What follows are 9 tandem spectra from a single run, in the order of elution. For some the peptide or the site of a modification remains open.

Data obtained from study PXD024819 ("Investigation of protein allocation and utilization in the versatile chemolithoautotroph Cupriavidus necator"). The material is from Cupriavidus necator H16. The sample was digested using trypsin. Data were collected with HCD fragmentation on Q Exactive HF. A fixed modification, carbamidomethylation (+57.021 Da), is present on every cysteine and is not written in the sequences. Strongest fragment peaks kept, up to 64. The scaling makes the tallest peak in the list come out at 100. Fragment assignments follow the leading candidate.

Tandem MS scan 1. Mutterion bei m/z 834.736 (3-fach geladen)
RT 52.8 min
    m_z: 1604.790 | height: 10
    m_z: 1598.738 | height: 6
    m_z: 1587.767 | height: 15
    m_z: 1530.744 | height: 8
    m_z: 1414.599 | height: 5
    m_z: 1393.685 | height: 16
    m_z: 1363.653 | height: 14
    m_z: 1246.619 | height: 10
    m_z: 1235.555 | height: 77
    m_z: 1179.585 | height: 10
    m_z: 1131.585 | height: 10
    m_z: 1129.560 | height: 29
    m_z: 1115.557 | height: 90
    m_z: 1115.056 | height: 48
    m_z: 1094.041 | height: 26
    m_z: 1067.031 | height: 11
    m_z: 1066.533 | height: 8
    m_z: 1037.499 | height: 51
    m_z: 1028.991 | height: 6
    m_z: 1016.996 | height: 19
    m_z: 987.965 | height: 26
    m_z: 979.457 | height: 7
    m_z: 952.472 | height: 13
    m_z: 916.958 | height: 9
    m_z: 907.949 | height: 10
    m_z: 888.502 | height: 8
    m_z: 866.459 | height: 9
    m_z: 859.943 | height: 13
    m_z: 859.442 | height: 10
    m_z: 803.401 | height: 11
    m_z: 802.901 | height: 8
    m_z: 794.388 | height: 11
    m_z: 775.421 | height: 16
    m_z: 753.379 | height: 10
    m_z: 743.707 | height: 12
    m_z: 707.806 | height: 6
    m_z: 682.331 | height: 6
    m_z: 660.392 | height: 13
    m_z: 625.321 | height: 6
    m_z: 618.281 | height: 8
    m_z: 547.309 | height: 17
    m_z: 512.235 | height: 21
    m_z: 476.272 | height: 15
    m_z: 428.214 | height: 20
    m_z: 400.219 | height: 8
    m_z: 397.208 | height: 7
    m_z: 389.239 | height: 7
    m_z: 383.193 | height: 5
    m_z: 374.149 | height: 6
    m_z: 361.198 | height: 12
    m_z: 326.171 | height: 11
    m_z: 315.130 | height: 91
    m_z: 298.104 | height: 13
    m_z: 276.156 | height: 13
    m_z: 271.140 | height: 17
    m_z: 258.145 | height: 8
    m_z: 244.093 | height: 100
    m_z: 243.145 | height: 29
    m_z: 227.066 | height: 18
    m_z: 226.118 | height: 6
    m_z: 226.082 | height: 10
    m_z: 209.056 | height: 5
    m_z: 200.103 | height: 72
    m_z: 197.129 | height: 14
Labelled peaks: 276.156 y2 +EK, 389.239 y3 +I, 476.272 y4 +S, 547.309 y5 +A, 660.392 y6 +I, 775.421 y7 +D, 888.502 y8 +I, 1131.585 y10 +NE, 1246.619 y11 +D, 1393.685 y12 +F, 1530.744 y13 +H, 1587.767 y14 +G, 794.388 y14²⁺, 907.949 y16²⁺ +NI, 987.965 y17²⁺ +C, 1037.499 y18²⁺ +V, 1094.041 y19²⁺ +I, 1129.560 y20²⁺ +A, 753.379 y20³⁺, 244.093 b2 +DQ, 315.130 b3 +A, 428.214 b4 +I, 258.145 y2-H2O, 979.457 y17-NH3²⁺, 1028.991 y18-NH3²⁺, 226.082 b2-H2O, 227.066 b2-NH3, 298.104 b3-NH3, 400.219 a4, 200.103 internal-QA, 374.149 internal-VCN
Call: DQAIVCNIGHFDNEIDIASIEK via the M+1 peak
Conf.: very strong
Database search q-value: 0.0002 | Protein: Adenosylhomocysteinase (ahcY, Q0KF25)

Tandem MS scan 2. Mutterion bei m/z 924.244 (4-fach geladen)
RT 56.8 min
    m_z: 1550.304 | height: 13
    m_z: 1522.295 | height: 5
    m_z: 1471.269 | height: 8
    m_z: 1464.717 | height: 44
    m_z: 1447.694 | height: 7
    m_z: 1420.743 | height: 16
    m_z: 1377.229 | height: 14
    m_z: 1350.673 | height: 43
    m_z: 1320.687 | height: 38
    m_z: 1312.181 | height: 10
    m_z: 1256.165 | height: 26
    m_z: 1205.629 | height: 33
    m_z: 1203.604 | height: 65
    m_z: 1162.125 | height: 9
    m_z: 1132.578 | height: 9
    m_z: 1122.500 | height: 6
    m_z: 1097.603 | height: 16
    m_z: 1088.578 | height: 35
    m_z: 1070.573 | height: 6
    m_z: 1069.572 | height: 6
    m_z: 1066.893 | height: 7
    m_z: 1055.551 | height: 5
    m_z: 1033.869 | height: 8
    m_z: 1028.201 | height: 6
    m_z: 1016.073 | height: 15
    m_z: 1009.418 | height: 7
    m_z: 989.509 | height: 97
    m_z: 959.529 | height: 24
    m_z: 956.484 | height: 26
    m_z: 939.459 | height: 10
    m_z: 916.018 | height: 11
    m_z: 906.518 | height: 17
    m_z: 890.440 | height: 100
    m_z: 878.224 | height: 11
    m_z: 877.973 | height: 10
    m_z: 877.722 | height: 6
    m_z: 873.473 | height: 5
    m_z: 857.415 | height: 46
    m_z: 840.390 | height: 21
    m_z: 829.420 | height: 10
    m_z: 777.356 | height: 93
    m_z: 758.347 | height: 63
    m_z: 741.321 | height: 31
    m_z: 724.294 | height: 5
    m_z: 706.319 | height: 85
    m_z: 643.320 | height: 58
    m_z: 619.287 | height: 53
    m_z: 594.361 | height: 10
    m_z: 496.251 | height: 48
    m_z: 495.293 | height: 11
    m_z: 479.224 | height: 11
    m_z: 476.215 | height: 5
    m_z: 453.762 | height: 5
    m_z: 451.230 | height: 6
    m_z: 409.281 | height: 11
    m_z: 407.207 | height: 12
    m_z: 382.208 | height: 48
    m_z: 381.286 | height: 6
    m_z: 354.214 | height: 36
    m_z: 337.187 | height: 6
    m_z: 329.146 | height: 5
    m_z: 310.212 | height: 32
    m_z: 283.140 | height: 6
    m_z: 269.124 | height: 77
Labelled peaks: 906.518 y8, 453.762 y8²⁺, 916.018 y16²⁺, 959.529 y17²⁺ +S, 1016.073 y18²⁺ +L, 1097.603 y19²⁺ +Y, 1162.125 y20²⁺ +E, 1256.165 y22²⁺ +TS, 1320.687 y23²⁺ +E, 1377.229 y24²⁺ +I, 1420.743 y25²⁺ +S, 1471.269 y26²⁺ +T, 1550.304 y28²⁺ +GT, 1033.869 y28³⁺, 1066.893 y29³⁺ +V, 877.722 y32⁴⁺ +PVL, 283.140 b3 +GQP, 382.208 b4 +V, 495.293 b5 +L, 594.361 b6 +V, 1312.181 y23-NH3²⁺, 354.214 a4, 310.212 internal-PVL, 409.281 internal-PVLV, 877.973 y32⁴⁺ iso1, 878.224 y32⁴⁺ iso2
Call: GQPVLVGTTSIETSEYLSGLLDREQLPHQVLNAK via the M+1 peak
Conf.: strong
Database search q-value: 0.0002 | Protein: Protein translocase subunit SecA (secA, Q0K6N3)

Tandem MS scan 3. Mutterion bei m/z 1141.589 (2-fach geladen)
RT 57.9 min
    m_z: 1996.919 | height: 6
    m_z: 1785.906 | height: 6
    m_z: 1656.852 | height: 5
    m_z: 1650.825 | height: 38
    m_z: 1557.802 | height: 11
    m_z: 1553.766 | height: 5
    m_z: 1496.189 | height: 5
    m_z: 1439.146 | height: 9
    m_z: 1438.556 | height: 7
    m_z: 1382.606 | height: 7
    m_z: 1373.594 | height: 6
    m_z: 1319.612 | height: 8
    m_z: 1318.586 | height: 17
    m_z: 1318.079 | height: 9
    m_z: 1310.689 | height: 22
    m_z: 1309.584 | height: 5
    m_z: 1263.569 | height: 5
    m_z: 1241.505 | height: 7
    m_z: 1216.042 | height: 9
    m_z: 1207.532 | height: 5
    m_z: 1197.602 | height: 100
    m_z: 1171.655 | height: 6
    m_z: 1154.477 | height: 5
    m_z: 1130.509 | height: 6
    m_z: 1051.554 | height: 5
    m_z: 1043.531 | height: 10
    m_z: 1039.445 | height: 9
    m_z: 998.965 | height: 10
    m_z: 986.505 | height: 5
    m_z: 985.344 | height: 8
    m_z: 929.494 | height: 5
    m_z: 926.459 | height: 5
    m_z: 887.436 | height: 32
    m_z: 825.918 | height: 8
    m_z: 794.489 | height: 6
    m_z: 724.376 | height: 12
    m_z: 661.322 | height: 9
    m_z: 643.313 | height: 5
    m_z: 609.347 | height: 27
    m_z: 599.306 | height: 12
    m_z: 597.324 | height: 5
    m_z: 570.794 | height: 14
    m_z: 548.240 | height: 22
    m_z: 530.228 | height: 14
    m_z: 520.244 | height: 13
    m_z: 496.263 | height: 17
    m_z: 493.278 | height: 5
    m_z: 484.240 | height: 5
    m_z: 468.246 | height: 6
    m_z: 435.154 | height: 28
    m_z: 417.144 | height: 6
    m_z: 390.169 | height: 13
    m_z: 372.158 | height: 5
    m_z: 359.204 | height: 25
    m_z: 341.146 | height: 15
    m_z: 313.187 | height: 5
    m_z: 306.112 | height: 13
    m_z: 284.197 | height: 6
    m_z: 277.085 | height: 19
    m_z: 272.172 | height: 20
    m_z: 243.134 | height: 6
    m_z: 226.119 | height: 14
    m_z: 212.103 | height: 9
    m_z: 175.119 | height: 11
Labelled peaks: 794.489 y8, 1557.802 y15, 1656.852 y16 +V, 1785.906 y17 +E
Call: GTPQIEVSFDIDAN(+0.98)GILHVGAK
Conf.: weak

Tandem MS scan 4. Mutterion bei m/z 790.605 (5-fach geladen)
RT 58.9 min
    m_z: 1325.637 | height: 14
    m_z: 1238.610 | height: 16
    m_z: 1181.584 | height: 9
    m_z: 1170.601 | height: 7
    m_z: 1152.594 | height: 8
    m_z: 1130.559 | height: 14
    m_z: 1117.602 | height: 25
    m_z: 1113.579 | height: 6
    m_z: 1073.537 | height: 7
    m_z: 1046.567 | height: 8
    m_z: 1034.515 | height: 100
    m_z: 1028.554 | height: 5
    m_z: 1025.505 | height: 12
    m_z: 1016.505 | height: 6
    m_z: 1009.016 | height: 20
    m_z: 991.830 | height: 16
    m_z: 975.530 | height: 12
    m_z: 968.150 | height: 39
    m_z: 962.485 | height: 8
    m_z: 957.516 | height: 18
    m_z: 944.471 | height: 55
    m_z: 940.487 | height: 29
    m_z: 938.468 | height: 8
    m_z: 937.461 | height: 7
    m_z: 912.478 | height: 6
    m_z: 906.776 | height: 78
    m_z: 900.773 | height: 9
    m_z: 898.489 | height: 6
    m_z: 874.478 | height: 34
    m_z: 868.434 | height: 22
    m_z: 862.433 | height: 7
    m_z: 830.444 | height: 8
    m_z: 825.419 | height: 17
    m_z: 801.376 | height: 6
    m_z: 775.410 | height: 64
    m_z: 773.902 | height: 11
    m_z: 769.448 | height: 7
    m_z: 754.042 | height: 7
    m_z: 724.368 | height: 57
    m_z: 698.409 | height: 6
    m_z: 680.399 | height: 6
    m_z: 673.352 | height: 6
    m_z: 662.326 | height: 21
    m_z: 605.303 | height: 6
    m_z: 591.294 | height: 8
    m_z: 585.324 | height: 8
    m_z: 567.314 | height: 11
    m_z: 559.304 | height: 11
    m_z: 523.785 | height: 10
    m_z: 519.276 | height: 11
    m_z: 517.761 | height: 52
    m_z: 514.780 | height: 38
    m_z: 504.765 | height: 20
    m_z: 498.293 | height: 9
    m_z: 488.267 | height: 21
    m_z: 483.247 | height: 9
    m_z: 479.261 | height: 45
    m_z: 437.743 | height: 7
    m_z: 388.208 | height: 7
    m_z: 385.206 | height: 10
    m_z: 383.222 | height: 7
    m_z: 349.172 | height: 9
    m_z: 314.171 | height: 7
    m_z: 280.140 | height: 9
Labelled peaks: 383.222 y6²⁺, 504.765 y9²⁺ +AGD, 724.368 y14²⁺, 483.247 y14³⁺, 773.902 y15²⁺ +V, 830.444 y16²⁺ +I, 940.487 y18²⁺ +GY, 1009.016 y19²⁺ +H, 1073.537 y20²⁺ +E, 1130.559 y21²⁺ +N, 754.042 y21³⁺, 825.419 y23³⁺ +TL, 868.434 y24³⁺ +E, 906.776 y25³⁺ +D, 944.471 y26³⁺ +I, 968.150 y27³⁺ +A, 991.830 y28³⁺ +A, 1025.505 y29³⁺ +T, 280.140 b3 +AAH, 605.303 b6 +PEV, 662.326 b7 +G, 775.410 b8 +I, 388.208 b8²⁺, 874.478 b9 +V, 437.743 b9²⁺, 975.530 b10 +T, 488.267 b10²⁺, 1046.567 b11 +A, 523.785 b11²⁺, 1117.602 b12 +A, 559.304 b12²⁺, 957.516 b10-H2O, 479.261 b10-H2O²⁺, 1028.554 b11-H2O, 514.780 b11-H2O²⁺
Call: AAHPEVGIVTAAIDETLNEHGYIVPGLGDAGDRLYGTR via the M+1 peak
Conf.: very strong
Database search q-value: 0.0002 | Protein: Uracil phosphoribosyltransferase (upp, A0AAE5ZLC1)

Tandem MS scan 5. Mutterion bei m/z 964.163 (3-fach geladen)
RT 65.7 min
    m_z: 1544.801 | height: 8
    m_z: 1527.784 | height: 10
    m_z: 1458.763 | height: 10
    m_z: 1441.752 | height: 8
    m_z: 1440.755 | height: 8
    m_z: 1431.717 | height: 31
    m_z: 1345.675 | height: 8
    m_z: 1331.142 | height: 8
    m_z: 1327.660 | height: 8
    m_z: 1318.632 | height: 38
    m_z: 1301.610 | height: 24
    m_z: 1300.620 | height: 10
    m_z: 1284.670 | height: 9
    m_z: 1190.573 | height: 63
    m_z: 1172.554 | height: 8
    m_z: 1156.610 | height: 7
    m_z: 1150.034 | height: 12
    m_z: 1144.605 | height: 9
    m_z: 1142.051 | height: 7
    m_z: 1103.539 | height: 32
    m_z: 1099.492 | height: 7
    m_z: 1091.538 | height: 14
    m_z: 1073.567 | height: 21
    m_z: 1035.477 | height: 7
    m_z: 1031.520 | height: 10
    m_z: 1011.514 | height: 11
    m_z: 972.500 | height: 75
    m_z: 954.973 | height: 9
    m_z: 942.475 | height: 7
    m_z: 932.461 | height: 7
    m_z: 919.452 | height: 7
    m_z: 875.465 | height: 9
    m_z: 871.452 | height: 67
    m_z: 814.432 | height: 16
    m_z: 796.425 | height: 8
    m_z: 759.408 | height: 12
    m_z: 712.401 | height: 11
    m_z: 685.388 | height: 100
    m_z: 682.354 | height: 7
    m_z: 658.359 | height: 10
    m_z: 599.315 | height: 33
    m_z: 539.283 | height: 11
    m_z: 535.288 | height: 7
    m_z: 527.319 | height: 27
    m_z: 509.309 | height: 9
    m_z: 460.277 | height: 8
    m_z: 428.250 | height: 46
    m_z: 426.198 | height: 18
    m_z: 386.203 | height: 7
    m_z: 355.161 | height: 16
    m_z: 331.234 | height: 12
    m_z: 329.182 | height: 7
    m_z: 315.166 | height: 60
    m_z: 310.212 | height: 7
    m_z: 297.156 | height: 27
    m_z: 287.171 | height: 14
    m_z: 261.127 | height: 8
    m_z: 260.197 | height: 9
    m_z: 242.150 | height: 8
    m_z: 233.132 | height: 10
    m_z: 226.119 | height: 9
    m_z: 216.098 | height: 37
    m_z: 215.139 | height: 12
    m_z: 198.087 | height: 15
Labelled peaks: 260.197 y2 +IK, 331.234 y3 +A, 460.277 y4 +E, 685.388 y6 +PQ, 814.432 y7 +E, 871.452 y8 +G, 972.500 y9 +T, 1103.539 y10 +M, 1190.573 y11 +S, 1318.632 y12 +Q, 1431.717 y13 +I, 1544.801 y14 +I, 216.098 b2 +NT, 315.166 b3 +V, 428.250 b4 +I, 527.319 b5 +V, 658.359 b6 +M, 759.408 b7 +T, 1073.567 b10 +SNL, 1345.675 b13 +GSQ, 1458.763 b14 +I, 796.425 y7-H2O, 1172.554 y11-H2O, 1300.620 y12-H2O, 1301.610 y12-NH3, 1527.784 y14-NH3, 198.087 b2-H2O, 297.156 b3-H2O, 509.309 b5-H2O, 942.475 b9-H2O, 1327.660 b13-H2O, 1440.755 b14-H2O, 287.171 a3, 226.119 internal-PQ, 242.150 internal-QI, 329.182 internal-SQI, 355.161 internal-EPQ, 386.203 internal-LGSQ, 426.198 internal-PQEA, 539.283 internal-PQEAI, 1441.752 b14-H2O iso1
Call: NTVIVMTSNLGSQIIQSMTGEPQEAIK via the M+1 peak
Conf.: very strong
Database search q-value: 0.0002 | Protein: Chaperone protein ClpB (clpB1, Q0K9H5)

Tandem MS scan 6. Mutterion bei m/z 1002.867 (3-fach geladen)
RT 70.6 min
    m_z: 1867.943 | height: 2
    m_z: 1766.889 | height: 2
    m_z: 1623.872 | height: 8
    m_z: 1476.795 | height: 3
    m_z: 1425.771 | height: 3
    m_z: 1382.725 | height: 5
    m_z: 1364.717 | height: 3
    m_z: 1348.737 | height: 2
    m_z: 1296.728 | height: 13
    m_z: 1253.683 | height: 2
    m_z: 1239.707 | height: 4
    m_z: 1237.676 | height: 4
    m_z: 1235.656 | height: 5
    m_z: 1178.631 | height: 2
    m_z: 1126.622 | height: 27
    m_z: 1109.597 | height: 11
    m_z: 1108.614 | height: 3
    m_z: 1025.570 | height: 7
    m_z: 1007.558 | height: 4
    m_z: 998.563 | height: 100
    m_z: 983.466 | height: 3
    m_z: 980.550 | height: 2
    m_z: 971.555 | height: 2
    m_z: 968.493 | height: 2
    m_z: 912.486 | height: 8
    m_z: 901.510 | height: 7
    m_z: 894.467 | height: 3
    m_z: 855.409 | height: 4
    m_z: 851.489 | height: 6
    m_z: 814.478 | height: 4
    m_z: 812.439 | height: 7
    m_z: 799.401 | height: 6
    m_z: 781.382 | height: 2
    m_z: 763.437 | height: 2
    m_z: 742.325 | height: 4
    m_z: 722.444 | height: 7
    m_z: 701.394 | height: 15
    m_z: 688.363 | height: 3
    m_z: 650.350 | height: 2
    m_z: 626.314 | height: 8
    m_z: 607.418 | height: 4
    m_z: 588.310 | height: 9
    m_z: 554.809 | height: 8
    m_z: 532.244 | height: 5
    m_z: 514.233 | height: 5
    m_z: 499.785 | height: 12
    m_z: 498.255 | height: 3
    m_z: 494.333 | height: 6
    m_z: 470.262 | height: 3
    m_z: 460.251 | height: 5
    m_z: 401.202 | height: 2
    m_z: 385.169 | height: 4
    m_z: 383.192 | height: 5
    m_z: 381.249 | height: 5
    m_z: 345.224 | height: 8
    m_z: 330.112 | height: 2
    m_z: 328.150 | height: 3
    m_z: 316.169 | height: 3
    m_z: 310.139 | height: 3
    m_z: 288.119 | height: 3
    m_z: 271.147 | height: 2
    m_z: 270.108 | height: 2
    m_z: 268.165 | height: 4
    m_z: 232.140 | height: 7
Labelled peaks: 232.140 y2 +GR, 345.224 y3 +I, 460.251 y4 +D, 588.310 y5 +Q, 701.394 y6 +I, 814.478 y7 +I, 901.510 y8 +S, 998.563 y9 +P, 499.785 y9²⁺, 1126.622 y10 +Q, 1239.707 y11 +I, 1296.728 y12 +G, 1425.771 y13 +E, 1623.872 y15 +PT, 812.439 y15²⁺, 1867.943 y17 +DE, 1237.676 y23²⁺, 316.169 b3 +ALM, 532.244 b5 +SE, 799.401 b8 +PGL, 912.486 b9 +L, 1025.570 b10 +I, 1253.683 b12 +LD, 1382.725 b13 +E, 1766.889 b17, 980.550 y9-H2O, 1108.614 y10-H2O, 1109.597 y10-NH3, 554.809 y10-H2O²⁺, 514.233 b5-H2O, 894.467 b9-H2O, 1007.558 b10-H2O, 1364.717 b13-H2O, 268.165 internal-PGL, 270.108 internal-TEG-H2O, 288.119 internal-TEG, 310.139 internal-EPT-H2O, 328.150 internal-EPT, 381.249 internal-PGLL, 385.169 internal-PTEG, 401.202 internal-TEGI, 470.262 internal-IIQD, 494.333 internal-PGLLI, 498.255 internal-PTEGI, 607.418 internal-PGLLIL, 626.314 internal-PTEGIQ
Call: ALMSEPGLLILDEPTEGIQPSIIQDIGR via the M+1 peak
Conf.: very strong
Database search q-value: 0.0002 | Protein: ABC-type transporter, ATPase component: HAAT family (urtE, Q0KCQ1)

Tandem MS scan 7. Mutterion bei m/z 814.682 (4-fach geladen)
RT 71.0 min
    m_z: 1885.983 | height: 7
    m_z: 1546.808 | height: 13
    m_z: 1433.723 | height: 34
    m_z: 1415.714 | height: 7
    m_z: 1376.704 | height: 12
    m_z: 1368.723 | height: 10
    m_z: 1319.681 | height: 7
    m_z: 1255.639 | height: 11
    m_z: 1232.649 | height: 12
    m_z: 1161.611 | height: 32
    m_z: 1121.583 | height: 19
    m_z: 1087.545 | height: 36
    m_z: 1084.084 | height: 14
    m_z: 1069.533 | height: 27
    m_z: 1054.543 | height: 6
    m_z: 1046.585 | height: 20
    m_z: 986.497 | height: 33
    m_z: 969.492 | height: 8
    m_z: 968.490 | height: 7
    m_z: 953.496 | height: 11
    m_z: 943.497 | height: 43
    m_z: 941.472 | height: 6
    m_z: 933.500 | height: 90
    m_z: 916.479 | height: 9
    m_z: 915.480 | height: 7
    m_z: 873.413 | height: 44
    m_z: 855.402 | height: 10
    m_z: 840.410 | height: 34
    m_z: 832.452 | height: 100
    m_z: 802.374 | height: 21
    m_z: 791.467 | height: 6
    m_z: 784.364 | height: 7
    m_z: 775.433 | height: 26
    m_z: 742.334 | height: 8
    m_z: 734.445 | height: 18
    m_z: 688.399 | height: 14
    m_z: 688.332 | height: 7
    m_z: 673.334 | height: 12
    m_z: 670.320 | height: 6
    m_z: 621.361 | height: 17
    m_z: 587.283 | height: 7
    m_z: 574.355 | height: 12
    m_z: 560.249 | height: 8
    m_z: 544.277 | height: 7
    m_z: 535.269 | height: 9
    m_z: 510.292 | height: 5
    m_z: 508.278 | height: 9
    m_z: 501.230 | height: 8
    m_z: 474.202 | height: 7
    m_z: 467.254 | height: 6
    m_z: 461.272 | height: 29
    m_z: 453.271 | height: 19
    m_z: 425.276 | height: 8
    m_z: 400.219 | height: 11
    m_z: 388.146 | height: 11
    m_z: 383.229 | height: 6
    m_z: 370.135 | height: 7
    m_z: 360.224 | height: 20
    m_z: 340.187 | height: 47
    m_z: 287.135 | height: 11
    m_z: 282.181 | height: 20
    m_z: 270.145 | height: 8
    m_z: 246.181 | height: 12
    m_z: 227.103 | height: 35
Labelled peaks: 246.181 y2 +VK, 360.224 y3 +N, 461.272 y4 +T, 574.355 y5 +L, 688.399 y6 +N, 775.433 y7 +S, 832.452 y8 +G, 933.500 y9 +T, 467.254 y9²⁺, 1046.585 y10 +L, 1161.611 y11 +D, 1232.649 y12 +A, 1319.681 y13 +S, 1376.704 y14 +G, 1433.723 y15 +G, 1546.808 y16 +L, 1885.983 y19 +PEL, 943.497 y19²⁺, 1084.084 y22²⁺ +PAL, 287.135 b3 +ASQ, 400.219 b4 +L, 560.249 b5 +C, 673.334 b6 +L, 802.374 b7 +E, 873.413 b8 +A, 986.497 b9 +L, 1087.545 b10 +T, 1255.639 b12 +PA, 1368.723 b13 +L, 916.479 y9-NH3, 1415.714 y15-H2O, 784.364 b7-H2O, 855.402 b8-H2O, 968.490 b9-H2O, 1069.533 b10-H2O, 227.103 internal-PE, 270.145 internal-TPA, 282.181 internal-PAL, 340.187 internal-LPE, 383.229 internal-ALTP, 453.271 internal-LPEL, 474.202 internal-CLEA, 508.278 internal-PALPE, 510.292 internal-PELLG, 621.361 internal-PALPEL, 969.492 b9-H2O iso1
Call: ASQLCLEALTPALPELLGGSADLTGSNLTNVK via the M+2 peak
Conf.: very strong
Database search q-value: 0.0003

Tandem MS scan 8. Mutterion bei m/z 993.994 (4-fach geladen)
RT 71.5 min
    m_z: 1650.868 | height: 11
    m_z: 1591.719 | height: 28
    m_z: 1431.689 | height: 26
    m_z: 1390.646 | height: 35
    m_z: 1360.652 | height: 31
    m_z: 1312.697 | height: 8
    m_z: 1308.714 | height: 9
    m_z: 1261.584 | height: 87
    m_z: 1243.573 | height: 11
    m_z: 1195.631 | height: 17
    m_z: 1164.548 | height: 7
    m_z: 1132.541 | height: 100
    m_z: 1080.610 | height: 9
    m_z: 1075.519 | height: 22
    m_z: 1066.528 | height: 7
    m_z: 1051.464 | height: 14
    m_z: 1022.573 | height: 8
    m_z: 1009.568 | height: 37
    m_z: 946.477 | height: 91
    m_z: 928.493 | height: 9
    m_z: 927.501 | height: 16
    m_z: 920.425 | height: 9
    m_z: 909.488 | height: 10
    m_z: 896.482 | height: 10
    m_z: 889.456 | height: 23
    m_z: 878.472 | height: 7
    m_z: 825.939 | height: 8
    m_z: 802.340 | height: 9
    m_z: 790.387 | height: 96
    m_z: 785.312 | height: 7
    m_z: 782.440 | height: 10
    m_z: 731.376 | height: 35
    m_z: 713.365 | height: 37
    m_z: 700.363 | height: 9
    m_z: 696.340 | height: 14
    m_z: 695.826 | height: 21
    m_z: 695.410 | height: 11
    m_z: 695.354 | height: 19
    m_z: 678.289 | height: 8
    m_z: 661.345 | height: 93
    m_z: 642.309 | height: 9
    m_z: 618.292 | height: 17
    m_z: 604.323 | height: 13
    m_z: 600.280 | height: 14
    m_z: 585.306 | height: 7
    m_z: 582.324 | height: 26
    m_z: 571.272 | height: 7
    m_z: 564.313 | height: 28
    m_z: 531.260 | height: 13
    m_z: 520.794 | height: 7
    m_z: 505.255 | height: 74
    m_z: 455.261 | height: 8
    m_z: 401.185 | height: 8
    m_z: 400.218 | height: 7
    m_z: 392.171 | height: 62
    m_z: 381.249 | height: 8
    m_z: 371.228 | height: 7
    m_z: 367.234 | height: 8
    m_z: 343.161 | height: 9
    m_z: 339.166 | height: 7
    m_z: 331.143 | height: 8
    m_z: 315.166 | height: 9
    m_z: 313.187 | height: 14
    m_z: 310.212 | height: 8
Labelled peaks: 392.171 y3 +CGR, 505.255 y4 +I, 604.323 y5 +V, 661.345 y6 +G, 790.387 y7 +E, 889.456 y8 +V, 946.477 y9 +G, 1075.519 y10 +E, 1132.541 y11 +G, 1261.584 y12 +E, 1360.652 y13 +V, 1431.689 y14 +A, 1591.719 y15 +C, 313.187 b3 +LAQ, 400.218 b4 +S, 531.260 b5 +M, 618.292 b6 +S, 731.376 b7 +I, 927.501 b9 +PV, 1312.697 b14, 1243.573 y12-H2O, 1164.548 y22-H2O²⁺, 600.280 b6-H2O, 713.365 b7-H2O, 909.488 b9-H2O, 1022.573 b10-H2O, 310.212 internal-IPV, 315.166 internal-LSN, 331.143 internal-CAV, 343.161 internal-IDN, 371.228 internal-VIAS, 381.249 internal-PVIA
Call: LAQSMSIPVIASGGLSNLADIDNLCAVEGEGVEGVICGR via the M+1 peak
Conf.: very strong
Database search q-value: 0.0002 | Protein: 1-(5-phosphoribosyl)-5-[(5-phosphoribosylamino)methylideneamino] imidazole-4-carboxamide isomerase (hisA, Q0K692)

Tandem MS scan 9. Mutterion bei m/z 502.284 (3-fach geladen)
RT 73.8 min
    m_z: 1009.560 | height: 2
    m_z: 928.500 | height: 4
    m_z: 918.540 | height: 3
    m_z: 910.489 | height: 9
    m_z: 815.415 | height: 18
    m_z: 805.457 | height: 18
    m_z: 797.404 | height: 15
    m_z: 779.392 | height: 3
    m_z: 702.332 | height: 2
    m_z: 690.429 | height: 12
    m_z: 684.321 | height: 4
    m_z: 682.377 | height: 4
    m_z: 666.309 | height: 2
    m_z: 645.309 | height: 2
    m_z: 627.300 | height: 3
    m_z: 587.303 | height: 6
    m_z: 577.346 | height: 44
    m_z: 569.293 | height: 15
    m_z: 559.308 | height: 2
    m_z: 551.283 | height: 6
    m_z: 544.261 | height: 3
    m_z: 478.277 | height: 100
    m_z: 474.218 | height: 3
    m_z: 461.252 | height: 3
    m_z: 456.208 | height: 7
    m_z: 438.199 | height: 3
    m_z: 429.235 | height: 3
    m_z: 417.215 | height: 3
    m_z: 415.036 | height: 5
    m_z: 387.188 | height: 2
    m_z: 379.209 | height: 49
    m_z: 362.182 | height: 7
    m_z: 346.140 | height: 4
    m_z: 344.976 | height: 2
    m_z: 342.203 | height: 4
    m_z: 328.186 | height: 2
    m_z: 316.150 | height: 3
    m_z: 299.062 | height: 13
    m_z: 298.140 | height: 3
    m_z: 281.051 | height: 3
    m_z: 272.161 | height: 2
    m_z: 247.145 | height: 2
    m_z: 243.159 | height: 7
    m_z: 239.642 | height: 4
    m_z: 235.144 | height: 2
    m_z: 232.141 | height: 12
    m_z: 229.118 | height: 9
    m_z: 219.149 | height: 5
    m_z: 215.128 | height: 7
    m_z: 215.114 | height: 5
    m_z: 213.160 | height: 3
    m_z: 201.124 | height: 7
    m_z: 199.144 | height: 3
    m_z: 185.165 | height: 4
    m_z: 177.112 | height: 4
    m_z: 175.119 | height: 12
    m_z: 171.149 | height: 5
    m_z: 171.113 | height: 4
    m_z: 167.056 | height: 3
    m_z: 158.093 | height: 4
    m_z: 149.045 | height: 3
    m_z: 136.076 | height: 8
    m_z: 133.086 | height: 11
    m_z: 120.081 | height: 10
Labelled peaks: 175.119 y1 +R, 232.141 y2 +G, 379.209 y3 +F, 478.277 y4 +V, 239.642 y4²⁺, 577.346 y5 +V, 690.429 y6 +L, 805.457 y7 +D, 918.540 y8 +L, 171.113 b2 +LG, 272.161 b3 +T, 387.188 b4 +N(+0.98), 474.218 b5 +S, 587.303 b6 +L, 815.415 b8 +LD, 928.500 b9 +L, 158.093 y1-NH3, 215.114 y2-NH3, 362.182 y3-NH3, 461.252 y4-NH3, 456.208 b5-H2O, 569.293 b6-H2O, 682.377 b7-H2O, 797.404 b8-H2O, 910.489 b9-H2O, 1009.560 b10-H2O, 559.308 a6, 171.149 internal-VV-CO, 185.165 internal-LV-CO, 199.144 internal-VV, 201.124 internal-SL, 213.160 internal-LV, 219.149 internal-VF-CO, 229.118 internal-LD, 247.145 internal-VF, 298.140 internal-N(+0.98)SL-H2O, 316.150 internal-N(+0.98)SL, 328.186 internal-DLV, 342.203 internal-LLD, 429.235 internal-N(+0.98)SLL, 120.081 imm. F
Call: LGTN(+0.98)SLLDLVVFGR
Conf.: very strong
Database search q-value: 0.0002 | Protein: Succinate dehydrogenase flavoprotein subunit (sdhA, Q0K8F9)